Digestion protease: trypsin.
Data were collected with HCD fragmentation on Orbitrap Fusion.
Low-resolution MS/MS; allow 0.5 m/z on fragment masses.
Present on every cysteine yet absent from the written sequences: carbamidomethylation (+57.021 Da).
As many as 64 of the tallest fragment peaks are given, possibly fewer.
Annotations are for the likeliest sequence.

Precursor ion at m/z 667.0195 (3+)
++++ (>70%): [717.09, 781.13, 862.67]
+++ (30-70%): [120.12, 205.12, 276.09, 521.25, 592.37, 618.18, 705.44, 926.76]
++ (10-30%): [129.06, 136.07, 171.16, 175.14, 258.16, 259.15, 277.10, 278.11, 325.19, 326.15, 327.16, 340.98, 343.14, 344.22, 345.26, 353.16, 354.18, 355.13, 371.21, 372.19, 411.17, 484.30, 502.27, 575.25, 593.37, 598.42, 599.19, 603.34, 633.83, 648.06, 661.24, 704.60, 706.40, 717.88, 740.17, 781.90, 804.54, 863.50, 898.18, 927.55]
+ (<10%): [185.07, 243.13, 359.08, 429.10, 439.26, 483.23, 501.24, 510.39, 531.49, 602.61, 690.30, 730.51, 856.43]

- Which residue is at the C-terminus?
  R, that is, arginine.

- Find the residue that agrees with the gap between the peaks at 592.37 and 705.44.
  Observed difference: 113.07. Matching residue: leucine or isoleucine (L/I). Residue mass: 113.08.

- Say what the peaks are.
  120.12 immonium F; 136.07 immonium Y; 175.14 y1; 205.12 b2; 258.16 b3-H2O; 276.09 b3; 439.26 b4; 521.25 y4; 592.37 y5; 593.37 y5 iso1; 598.42 b10 2+; 618.18 y16 3+; 648.06 b11 2+; 661.24 precursor-H2O 3+; 704.60 b12 2+; 705.44 y6; 706.40 y6 iso1; 717.09 y12 2+; 740.17 b13 2+; 781.13 y13 2+; 804.54 y7; 862.67 y14 2+; 898.18 y15 2+; 926.76 y16 2+

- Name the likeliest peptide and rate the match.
  FGAYKVERDEVIAFAQR
Certainty: 99%

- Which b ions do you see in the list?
  b2, b3, b4, b10, b11, b12 and b13.

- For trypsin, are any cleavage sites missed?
  The number of missed sites is 2: after K5 and R8.

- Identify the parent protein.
  MaoC family dehydratase (N4G62_15935, A0ABU5LUA8, Sphingomonas sanguinis), residues 15 to 31.